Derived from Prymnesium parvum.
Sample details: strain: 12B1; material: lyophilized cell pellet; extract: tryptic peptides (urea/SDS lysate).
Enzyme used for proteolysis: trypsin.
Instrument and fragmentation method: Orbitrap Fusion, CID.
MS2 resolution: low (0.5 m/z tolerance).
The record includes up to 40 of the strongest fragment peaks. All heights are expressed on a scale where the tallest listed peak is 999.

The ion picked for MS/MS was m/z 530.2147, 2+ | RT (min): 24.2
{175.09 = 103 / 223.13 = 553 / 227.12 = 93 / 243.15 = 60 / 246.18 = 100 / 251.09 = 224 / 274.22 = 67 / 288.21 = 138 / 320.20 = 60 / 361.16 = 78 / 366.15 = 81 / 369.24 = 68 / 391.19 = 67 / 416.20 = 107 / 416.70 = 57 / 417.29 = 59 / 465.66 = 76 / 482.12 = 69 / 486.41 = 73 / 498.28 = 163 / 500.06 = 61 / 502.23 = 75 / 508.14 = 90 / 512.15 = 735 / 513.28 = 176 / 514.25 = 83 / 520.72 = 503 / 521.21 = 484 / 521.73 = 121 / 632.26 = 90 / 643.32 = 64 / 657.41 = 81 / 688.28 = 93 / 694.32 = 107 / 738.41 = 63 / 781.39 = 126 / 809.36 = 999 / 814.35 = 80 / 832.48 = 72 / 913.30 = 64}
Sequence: SYDDAM(ox)DVK
Conf.: 99%
Other contenders: n/a
Chemical formula: C43H66N10O19S
Precursor mass error: -7.4 ppm
Cleavages seen: 6 of 8
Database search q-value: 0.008
Protein: Uncharacterized protein (AB1Y20_002485, A0AB34JAR8)
Protein's organism: Prymnesium parvum
Measured neutral mass: 1058.415 Da
Order taken from the database: S1-Y2, D4-A5
Identified fragments: 223.13 = a2, 246.18 = y2, 251.09 = b2, 361.16 = y3, 366.15 = b3, 508.14 = y4, 520.72 = precursor-H2O^2, 694.32 = y6, 809.36 = y7, 814.35 = b7, 913.30 = b8